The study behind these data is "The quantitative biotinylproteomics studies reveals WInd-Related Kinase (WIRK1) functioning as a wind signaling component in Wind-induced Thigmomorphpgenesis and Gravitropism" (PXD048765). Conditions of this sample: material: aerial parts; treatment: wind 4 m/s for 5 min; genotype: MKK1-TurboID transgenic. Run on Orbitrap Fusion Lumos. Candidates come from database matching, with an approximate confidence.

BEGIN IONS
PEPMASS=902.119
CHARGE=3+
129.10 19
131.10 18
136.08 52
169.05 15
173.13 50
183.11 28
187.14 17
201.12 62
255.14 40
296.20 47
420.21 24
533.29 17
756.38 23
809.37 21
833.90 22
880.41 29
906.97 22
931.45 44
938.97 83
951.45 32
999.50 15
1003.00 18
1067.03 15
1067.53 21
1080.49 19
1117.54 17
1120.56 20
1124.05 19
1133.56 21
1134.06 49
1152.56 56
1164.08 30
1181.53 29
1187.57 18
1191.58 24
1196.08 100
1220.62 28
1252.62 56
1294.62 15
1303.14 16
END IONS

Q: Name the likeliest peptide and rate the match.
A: VTLSGNQQPIRTDITEAAM[Oxidation]ELGSEK
Reliability: almost certain

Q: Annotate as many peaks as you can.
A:
y22^2+: 1196.08
y17^2+: 938.97
b2: 201.12
y23^2+: 1252.62
y21^2+: 1152.56
a2: 173.13
b3-H2O: 296.20
y9: 951.45
y22-CH4SO^2+: 1164.08
y8: 880.41
y11: 1181.53
b2-H2O: 183.11
y23-CH4SO^2+: 1220.62
y4: 420.21
y17-CH4SO^2+: 906.97
y15^2+: 833.90
y19^2+ iso1: 1067.53
y7: 809.37
y21-CH4SO^2+: 1120.56
y10: 1080.49
y1-H2O: 129.10
y20^2+: 1124.05
y22-NH3^2+: 1187.57
y18^2+: 1003.00
y11-CH4SO: 1117.54
y5: 533.29
y24^2+: 1303.14
y12: 1294.62
y19^2+: 1067.03

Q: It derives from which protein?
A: Nucleoid-associated protein At2g24020, chloroplastic (STIC2, O82230), residues 116 to 140.